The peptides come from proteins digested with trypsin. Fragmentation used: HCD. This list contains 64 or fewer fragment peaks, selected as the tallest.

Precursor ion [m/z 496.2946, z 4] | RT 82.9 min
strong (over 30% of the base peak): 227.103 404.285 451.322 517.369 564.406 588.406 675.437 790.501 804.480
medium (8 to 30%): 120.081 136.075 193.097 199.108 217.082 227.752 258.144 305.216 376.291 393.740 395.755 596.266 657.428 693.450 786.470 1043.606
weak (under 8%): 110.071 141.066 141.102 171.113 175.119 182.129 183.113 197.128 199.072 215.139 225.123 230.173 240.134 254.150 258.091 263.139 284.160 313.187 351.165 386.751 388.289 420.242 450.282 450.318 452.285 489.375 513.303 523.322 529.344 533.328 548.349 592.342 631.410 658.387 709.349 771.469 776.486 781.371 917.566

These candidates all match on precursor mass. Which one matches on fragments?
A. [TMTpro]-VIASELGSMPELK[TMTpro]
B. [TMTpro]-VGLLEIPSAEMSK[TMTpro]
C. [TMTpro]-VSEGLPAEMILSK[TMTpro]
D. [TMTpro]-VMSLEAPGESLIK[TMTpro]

Answer: A, [TMTpro]-VIASELGSMPELK[TMTpro]. b and y ions matched to peaks: 11 for A, 2 for B, 2 for C and 3 for D.

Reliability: 99%
Peak annotations:
mz,ion
451.32,y1
404.29,b1
517.37,b2
564.41,y2
804.48,b5
227.10,internal PE
588.41,b3
790.50,y4
675.44,b4
199.11,internal PE-CO
657.43,b4-H2O
395.76,y4++
693.45,y3
305.22,cleaved tag
376.29,a1
217.08,internal SE
786.47,b5-H2O
258.14,internal LGS
1043.61,b8-H2O
199.07,internal SE-H2O
240.13,internal LGS-H2O
386.75,y4-H2O++
171.11,internal LG
776.49,a5
917.57,b6
489.38,a2